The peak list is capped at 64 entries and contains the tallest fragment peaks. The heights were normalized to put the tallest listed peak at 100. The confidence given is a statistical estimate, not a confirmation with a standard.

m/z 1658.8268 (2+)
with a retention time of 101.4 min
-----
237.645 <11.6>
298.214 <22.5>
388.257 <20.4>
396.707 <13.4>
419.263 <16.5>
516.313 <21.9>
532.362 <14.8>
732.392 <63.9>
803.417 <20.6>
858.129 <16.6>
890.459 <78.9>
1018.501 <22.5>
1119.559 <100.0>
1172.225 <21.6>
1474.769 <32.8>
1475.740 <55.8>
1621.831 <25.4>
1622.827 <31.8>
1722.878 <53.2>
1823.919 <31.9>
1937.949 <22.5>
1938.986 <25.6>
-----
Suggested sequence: LLAYVEGFQEDLNTTFNQLTQSASEQGLAK isolated at M+1 - probable
Modifications: none; Molecular formula: C146H227N37O51; Calculated monoisotopic mass: 3314.6307 Da; Protein's organism: Homo sapiens; Residues whose order the peaks leave open: L1-A3, Y4-L12, N17-L19, S24-E25, G27-K30
Interpreted peaks: {"b3": 298.214, "y4": 388.257, "y5": 516.313, "y7": 732.392, "y8": 803.417, "y9": 890.459, "y10": 1018.501, "y11": 1119.559, "y14": 1474.769, "y15": 1621.831, "y15 M+1": 1622.827, "y16": 1722.878, "y17": 1823.919, "y18": 1937.949}

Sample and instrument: The sample was prepared from Homo sapiens. Recorded for this sample: strain: U2OS; treatment: hydroxyurea; time: 24 h; extract: His10-SUMO-2 conjugate purification (denaturing). Protease for the digest: trypsin. Fragmentation mode: HCD.